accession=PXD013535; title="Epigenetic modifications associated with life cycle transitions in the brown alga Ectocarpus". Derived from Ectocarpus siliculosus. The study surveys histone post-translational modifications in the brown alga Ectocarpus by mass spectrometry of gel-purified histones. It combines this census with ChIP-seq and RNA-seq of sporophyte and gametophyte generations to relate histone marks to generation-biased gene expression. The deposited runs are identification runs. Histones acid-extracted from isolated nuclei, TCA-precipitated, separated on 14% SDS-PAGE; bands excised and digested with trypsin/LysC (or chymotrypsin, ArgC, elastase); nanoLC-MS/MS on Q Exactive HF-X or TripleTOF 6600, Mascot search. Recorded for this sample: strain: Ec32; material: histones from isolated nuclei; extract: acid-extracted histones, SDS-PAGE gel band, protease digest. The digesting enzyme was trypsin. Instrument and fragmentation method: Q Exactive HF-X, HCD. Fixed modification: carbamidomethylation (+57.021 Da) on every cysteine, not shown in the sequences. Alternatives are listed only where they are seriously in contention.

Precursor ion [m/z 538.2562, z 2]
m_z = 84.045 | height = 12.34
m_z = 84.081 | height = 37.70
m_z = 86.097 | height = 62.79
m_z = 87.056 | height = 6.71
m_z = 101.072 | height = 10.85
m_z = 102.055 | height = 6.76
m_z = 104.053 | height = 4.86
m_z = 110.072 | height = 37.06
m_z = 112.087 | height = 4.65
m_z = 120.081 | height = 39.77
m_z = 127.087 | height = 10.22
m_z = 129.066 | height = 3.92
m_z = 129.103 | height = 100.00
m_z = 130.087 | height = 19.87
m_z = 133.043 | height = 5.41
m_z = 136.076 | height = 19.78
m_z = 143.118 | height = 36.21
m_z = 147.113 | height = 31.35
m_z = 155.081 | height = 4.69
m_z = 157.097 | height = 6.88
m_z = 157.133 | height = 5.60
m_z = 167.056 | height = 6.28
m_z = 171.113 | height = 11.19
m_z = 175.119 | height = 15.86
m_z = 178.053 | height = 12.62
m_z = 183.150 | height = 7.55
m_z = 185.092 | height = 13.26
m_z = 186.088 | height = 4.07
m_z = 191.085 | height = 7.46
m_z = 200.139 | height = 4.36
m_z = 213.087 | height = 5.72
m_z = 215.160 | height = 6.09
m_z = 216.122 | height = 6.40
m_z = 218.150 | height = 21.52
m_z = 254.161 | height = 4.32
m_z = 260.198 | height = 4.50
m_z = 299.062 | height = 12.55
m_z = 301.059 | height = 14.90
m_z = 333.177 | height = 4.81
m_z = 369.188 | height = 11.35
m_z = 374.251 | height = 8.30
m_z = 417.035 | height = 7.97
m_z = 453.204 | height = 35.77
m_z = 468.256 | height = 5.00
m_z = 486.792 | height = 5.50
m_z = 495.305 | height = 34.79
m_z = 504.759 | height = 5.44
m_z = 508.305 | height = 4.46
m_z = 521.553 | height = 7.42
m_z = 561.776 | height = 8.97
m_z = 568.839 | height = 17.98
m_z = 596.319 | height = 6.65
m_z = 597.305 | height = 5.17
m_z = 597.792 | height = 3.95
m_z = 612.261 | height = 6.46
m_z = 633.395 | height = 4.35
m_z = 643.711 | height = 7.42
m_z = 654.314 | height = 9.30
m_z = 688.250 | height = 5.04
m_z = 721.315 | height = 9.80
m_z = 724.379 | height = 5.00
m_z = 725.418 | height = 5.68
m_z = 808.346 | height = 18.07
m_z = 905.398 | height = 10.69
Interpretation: GLPSSWDDAK
Estimated confidence: 99%
Mods: none; Chemical formula: C47H70N12O17; Calculated monoisotopic mass: 1074.4982 Da; Share of listed intensity explained: 46%; Bond coverage: 6 of 9; Protein: Polyadenylate-binding protein (PABP, D8LTD5); Precursor neutral mass: 1074.498 Da
Peaks accounted for: 147.113 = y_1; 218.150 = y_2; 333.177 = y_3; 721.315 = y_6; 808.346 = y_7; 905.398 = y_8; 453.204 = y_8(2+); 171.113 = b_2; 129.103 = y_1-H2O; 130.087 = y_1-NH3; 200.139 = y_2-H2O; 143.118 = a_2; 84.081 = Imm-K-NH3; 86.097 = Imm-L/I
Further peaks fit a co-eluting peptide: RPDVQQFHNANIKFPLTHRLPR (5+), giving 175.119 = y_1; 254.161 = b_2; 369.188 = b_3; 468.256 = b_4; 596.319 = b_5; 724.379 = b_6